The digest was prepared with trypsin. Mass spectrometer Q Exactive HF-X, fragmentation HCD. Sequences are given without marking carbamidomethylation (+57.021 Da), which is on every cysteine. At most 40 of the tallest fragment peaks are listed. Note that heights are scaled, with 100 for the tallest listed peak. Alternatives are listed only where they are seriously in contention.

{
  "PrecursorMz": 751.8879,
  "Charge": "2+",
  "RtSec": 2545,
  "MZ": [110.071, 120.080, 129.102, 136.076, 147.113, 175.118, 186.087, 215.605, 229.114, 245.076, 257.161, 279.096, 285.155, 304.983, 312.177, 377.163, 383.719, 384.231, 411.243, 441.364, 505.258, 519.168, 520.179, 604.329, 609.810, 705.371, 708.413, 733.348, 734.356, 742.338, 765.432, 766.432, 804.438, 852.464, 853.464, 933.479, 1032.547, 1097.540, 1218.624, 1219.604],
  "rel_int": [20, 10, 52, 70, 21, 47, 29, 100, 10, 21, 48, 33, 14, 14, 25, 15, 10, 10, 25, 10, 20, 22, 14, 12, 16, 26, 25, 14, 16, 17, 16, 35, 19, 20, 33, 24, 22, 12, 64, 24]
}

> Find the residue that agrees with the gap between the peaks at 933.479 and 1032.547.
That is a gap of 99.068, so it matches valine (V) (residue mass 99.068).

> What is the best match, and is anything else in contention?
GAGVGEVEVTVKDDK, near certain, 99%

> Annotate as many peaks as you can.
ion	m/z
y11	1218.624
y1-H2O	129.102
a4	257.161
b3	186.087
y6	705.371
y8	933.479
y9	1032.547
y1	147.113
y4	505.258
y7	804.438
y11^2	609.810
y3	377.163
b4	285.155
y5	604.329